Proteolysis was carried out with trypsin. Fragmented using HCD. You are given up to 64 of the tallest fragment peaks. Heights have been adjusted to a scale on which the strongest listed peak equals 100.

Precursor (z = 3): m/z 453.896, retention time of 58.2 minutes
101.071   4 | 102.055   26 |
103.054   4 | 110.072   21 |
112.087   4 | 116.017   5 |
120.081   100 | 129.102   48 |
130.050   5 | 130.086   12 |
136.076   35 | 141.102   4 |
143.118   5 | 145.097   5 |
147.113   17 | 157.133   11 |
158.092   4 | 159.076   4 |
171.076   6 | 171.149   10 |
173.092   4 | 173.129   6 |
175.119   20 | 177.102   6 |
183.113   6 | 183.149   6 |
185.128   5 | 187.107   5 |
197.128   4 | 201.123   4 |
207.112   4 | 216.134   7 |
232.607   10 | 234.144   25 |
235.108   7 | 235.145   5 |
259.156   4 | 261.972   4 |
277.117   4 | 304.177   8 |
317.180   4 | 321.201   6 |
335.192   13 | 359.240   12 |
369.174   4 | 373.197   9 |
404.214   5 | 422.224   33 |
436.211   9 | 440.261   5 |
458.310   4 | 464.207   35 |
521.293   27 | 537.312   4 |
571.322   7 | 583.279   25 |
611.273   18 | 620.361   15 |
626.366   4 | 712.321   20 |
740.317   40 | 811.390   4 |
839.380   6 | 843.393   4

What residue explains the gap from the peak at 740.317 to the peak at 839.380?
The distance between the peaks is 99.063, which fits the residue mass of valine (V), 99.068.

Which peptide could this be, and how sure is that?
RFC[Carbamidomethyl]FEVVSTSK
Est. probability: 99%

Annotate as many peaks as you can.
102.055 is Imm-E; 112.087 is Imm-R-17; 120.081 is Imm-F; 129.102 is y(1)-18; 130.086 is y(1)-17; 147.113 is y(1); 187.107 is int VS; 216.134 is y(2)-18; 232.607 is b(3)^2; 234.144 is y(2); 277.117 is int FE; 304.177 is b(2); 317.180 is y(3)-18; 335.192 is y(3); 404.214 is y(4)-18; 422.224 is y(4); 436.211 is a(3); 464.207 is b(3); 521.293 is y(5); 583.279 is a(4); 611.273 is b(4); 620.361 is y(6); 712.321 is a(5); 740.317 is b(5); 811.390 is a(6); 839.380 is b(6)

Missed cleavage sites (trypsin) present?
Total missed: 1 (after R1).